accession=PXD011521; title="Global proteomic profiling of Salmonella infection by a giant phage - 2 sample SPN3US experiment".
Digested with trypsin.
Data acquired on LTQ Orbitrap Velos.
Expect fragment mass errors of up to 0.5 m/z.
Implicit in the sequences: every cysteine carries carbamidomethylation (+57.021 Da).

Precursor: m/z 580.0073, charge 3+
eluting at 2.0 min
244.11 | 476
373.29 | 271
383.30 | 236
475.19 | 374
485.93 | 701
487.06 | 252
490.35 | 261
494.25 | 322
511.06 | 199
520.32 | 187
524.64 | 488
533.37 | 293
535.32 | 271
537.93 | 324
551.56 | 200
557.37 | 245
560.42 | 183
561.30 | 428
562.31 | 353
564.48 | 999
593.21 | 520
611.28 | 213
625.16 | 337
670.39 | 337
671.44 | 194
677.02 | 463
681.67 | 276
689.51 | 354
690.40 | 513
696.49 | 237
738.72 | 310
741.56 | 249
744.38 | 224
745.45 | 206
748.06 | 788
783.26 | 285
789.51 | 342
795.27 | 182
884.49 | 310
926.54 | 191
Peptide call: no peptide assigned
Neutral mass: 1737.000 Da